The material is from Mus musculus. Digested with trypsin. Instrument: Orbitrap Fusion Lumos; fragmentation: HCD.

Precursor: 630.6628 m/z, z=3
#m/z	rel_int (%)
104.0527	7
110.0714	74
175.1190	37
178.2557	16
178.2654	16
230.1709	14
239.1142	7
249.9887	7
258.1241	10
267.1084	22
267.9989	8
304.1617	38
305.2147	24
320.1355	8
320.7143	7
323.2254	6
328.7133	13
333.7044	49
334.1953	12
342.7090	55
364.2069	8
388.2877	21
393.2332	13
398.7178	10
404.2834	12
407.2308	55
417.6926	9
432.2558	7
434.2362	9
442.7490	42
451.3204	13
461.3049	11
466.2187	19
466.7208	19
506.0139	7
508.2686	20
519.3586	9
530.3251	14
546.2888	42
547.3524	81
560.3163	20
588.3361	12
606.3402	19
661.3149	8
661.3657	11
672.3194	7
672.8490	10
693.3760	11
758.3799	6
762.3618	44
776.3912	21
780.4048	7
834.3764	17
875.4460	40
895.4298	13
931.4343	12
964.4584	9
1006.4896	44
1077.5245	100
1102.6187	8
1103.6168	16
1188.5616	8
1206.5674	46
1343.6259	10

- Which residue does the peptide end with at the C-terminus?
  That is arginine (R).

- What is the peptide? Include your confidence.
  NK[+304.2071]HEAMITDLEER
P(correct): 99%

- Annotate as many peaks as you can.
  104.0527	immonium M
110.0714	immonium H
175.1190	y1
239.1142	internal-HE-CO
267.1084	internal-HE
304.1617	y2
305.2147	tag ion
333.7044	b3-H2O^2
334.1953	b3-NH3^2
342.7090	b3^2
398.7178	b4-NH3^2
407.2308	b4^2
434.2362	b5-NH3^2
442.7490	b5^2
508.2686	b6^2
519.3586	a2
530.3251	b2-NH3
546.2888	y4
547.3524	b2
661.3149	y5
672.3194	y11^2
672.8490	b9^2
762.3618	y6
875.4460	y7
1006.4896	y8
1077.5245	y9
1188.5616	y10-H2O
1206.5674	y10
1343.6259	y11

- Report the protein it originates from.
  Myosin-9 (Myh9, Q8VDD5), residues 1023 to 1035.

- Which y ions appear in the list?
  y1, y2, y4, y5, y6, y7, y8, y9, y10 and y11.

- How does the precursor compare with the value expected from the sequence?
  Referenced to the computed m/z of 630.6619, the error is +1.5 ppm.

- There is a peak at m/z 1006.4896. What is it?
  m/z 1006.4896: y8, the last 8 residues (MITDLEER), charge 1+.